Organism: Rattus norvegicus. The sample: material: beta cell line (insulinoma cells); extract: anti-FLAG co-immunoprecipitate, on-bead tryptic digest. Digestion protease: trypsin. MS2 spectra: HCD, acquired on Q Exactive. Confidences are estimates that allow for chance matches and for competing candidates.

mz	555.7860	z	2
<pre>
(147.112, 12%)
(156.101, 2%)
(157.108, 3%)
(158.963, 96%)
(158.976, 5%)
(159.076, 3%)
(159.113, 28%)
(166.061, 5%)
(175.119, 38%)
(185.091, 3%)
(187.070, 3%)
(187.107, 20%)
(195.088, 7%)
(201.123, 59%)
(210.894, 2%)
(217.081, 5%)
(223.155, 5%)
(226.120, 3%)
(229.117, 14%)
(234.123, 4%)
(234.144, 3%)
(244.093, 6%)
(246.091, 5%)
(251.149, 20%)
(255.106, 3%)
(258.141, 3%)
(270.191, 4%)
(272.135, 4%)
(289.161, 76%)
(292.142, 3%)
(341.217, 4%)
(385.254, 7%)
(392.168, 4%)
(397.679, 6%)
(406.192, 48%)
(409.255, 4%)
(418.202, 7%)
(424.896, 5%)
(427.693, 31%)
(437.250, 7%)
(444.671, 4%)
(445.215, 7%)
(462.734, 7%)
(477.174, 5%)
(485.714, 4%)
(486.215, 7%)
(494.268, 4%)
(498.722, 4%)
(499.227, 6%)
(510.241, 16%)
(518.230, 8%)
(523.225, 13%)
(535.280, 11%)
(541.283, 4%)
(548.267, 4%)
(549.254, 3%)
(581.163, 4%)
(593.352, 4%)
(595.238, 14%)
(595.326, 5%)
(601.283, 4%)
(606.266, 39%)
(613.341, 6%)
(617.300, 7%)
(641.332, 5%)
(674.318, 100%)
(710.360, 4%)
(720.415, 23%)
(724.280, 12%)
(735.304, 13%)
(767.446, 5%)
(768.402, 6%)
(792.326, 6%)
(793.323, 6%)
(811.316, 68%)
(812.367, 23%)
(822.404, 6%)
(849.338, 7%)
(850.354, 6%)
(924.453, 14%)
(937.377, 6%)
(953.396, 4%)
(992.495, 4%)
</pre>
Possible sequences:
1. SVLHGVNDNR 99%
PTMs: none; Bond coverage: 7 of 9; Precursor neutral mass: 1109.557 Da
Peak annotations: y1-H2O (157.108), a2 (159.113), y1 (175.119), b2 (187.107), y2-NH3 (272.135), y2 (289.161), y7-NH3++ (397.679), y7++ (406.192), a4 (409.255), b4 (437.250), y8++ (462.734), b5 (494.268), y4 (518.230), y5 (617.300), y6 (674.318), b8 (822.404), y8 (924.453)